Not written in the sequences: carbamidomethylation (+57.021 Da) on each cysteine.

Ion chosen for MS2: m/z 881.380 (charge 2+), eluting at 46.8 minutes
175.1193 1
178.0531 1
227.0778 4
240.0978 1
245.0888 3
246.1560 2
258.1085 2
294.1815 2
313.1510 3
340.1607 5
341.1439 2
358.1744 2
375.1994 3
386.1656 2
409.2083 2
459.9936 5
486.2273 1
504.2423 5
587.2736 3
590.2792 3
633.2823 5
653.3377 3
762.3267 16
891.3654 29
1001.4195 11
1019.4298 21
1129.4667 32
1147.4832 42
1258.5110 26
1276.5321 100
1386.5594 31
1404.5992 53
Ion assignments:
ion	m/z
y1	175.1193
y2	246.1560
y3	375.1994
y4	504.2423
y5	633.2823
y6	762.3267
y7	891.3654
y8	1019.4298
y9	1147.4832
y10	1276.5321
y11	1404.5992
b2	245.0888
b3	358.1744
b4	486.2273
b9	1129.4667
b10	1258.5110
y8-H2O	1001.4195
y11-H2O	1386.5594
b2-H2O	227.0778
b3-H2O	340.1607
b3-NH3	341.1439
int QE-H2O	240.0978
int QE	258.1085
int QEQ	386.1656
Hits: {"(+43.01)-NSLQEQQEEEEEAR": "good"}
Theoretical neutral mass: 1760.7449 Da
Bonds covered: 12 of 13
Protein match: Myosin-10 (MYH10, P35580)
Position in protein: 1346-1359

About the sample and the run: organism=Homo sapiens. The sample: clinical group: ovarian cancer metastasis; extract: ECM enrichment, urea solubilization, trypsin digest. Proteins were subjected to digestion with trypsin. Measured on Q Exactive.